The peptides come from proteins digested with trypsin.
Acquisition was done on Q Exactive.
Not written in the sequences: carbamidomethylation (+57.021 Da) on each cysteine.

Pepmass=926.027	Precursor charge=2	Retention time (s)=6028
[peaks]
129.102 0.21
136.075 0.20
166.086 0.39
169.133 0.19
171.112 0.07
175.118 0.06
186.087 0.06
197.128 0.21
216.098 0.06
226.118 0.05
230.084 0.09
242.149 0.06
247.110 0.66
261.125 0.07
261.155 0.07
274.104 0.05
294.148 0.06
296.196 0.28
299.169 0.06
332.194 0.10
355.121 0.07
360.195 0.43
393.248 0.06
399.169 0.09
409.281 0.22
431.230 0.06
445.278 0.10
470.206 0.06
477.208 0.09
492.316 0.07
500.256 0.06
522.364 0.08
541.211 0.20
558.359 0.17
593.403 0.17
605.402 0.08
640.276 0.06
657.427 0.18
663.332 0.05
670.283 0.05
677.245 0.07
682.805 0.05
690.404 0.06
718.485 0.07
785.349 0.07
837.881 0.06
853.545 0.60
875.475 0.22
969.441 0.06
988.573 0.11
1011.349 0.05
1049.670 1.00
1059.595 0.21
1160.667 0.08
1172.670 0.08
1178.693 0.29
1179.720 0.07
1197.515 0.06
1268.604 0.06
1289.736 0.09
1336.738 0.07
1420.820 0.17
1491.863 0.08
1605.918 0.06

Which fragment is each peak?
129.102 y1-H2O
169.133 int PV-CO
186.087 int AN
197.128 int PV
247.110 b2
261.125 int M(ox)L
261.155 y2
296.196 b3-CH4SO
299.169 int LAN
332.194 y3
360.195 b3
393.248 int PVPV
409.281 int PVVL
431.230 b4
445.278 y4
492.316 int PVPVV
522.364 int PVVLL
558.359 y5
593.403 int PVVLLA
605.402 int PVPVVL
657.427 y6
785.349 b7-NH3
853.545 y8
1049.670 y10
1178.693 y11
1289.736 y12-NH3
1420.820 y13
1491.863 y14

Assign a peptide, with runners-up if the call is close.
1. VM(ox)LANQEPVPVVLLANK, 99%

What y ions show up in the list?
y2, y3, y4, y5, y6, y8, y10, y11, y13 and y14.